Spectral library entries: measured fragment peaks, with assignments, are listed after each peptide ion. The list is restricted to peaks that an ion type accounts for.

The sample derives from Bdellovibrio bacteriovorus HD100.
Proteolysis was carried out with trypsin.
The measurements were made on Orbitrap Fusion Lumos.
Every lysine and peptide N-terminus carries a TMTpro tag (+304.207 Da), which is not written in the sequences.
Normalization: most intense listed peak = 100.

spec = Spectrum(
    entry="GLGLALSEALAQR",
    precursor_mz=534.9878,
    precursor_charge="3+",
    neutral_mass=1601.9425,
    peaks={
    175.119: (12, "y1"),
    217.082: (8, "SE internal"),
    286.151: (7, "y2-NH3"),
    288.119: (8, "SEA internal"),
    303.178: (8, "y2"),
    357.189: (6, "y3-NH3"),
    362.236: (5, "b1"),
    374.214: (28, "y3"),
    447.326: (5, "a2"),
    475.319: (10, "b2"),
    487.298: (22, "y4"),
    532.341: (86, "b3"),
    558.335: (48, "y5"),
    617.431: (22, "a4"),
    645.425: (88, "b4"),
    687.379: (29, "y6"),
    688.468: (4, "a5"),
    716.463: (100, "b5"),
    756.398: (5, "y7-H2O"),
    774.410: (84, "y7"),
    829.545: (5, "b6"),
    869.483: (5, "y8-H2O"),
    887.492: (20, "y8"),
    958.532: (7, "y9")
}
)
Conf.: 0.99

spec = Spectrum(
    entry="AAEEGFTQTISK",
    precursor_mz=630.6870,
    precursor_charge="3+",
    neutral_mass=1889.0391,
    peaks={
    120.081: (28, "imm F"),
    212.103: (9, "TQ-H2O internal"),
    230.113: (8, "TQ internal"),
    305.214: (6, "whole tag"),
    313.150: (12, "TQT-H2O internal"),
    331.161: (3, "TQT internal"),
    376.251: (11, "b1"),
    447.289: (12, "b2"),
    451.320: (25, "y1"),
    538.352: (100, "y2"),
    548.334: (3, "a3"),
    576.329: (23, "b3"),
    651.436: (25, "y3"),
    705.373: (22, "b4"),
    744.382: (6, "b5-H2O"),
    752.484: (17, "y4"),
    762.394: (62, "b5"),
    881.465: (12, "a6"),
    909.463: (29, "b6"),
    992.499: (7, "b7-H2O"),
    1010.511: (15, "b7"),
    1221.606: (5, "b9-H2O")
}
)
Conf.: 0.99

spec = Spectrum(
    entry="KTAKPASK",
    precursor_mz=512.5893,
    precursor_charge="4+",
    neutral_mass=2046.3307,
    peaks={
    305.214: (25, "whole tag"),
    369.261: (7, "b1(2+)"),
    447.973: (12, "b4(3+)"),
    451.320: (12, "y1"),
    455.304: (9, "b3(2+)"),
    538.351: (29, "y2"),
    569.873: (11, "y5(2+)"),
    706.441: (100, "y4"),
    909.592: (7, "b3")
}
)
Conf.: 0.99